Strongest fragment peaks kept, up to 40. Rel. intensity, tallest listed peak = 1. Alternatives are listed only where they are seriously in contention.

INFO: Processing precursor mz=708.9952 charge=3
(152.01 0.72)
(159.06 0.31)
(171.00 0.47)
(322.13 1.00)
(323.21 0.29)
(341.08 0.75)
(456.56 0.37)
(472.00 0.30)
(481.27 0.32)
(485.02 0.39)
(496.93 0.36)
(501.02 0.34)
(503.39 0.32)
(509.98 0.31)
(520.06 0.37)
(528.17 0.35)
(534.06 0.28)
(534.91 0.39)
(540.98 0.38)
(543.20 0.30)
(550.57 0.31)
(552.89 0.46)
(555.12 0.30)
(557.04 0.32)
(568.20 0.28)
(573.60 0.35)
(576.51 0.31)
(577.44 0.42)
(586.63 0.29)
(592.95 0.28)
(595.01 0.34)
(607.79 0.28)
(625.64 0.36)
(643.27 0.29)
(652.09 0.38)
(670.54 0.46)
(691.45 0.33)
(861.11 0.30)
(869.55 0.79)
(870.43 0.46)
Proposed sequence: unidentified

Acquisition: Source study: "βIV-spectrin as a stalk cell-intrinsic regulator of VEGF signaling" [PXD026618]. Biological source: Mus musculus. The sample: material: endothelial cells; extract: phosphopeptide enrichment, Fe-NTA. Mass spectrometer used: Orbitrap Fusion Lumos. Fragment tolerance: 0.5 m/z.